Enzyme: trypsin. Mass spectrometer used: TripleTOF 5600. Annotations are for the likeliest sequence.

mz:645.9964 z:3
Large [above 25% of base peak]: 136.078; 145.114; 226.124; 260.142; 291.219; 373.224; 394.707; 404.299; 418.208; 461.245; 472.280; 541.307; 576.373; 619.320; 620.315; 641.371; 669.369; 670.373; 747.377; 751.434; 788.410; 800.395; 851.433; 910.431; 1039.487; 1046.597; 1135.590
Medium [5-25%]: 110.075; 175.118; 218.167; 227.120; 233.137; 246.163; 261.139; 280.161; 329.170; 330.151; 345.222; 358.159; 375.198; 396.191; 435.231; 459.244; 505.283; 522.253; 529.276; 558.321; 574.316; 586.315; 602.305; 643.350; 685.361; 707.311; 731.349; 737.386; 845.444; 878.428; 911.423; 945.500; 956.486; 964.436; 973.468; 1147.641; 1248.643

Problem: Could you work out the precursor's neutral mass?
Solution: (m/z − 1.00728) × 3 = 1934.967 Da.

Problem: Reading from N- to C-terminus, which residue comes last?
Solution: Residue: arginine (R).

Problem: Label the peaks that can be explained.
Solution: 136.078 [Imm-Y]; 175.118 [y1]; 345.222 [a2]; 373.224 [b2]; 418.208 [y3-NH3]; 435.231 [y3]; 541.307 [b4]; 602.305 [y5-NH3]; 619.320 [y5]; 641.371 [a5]; 669.369 [b5]; 747.377 [y6]; 910.431 [y7]

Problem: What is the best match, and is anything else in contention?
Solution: [+144.1021]-DLPAQM[+15.9949]PLYQPSPYR
How sure: almost certain

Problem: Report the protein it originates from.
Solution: NADH-quinone oxidoreductase subunit D (nuoD, A0A179BIU7), residues 162 to 176.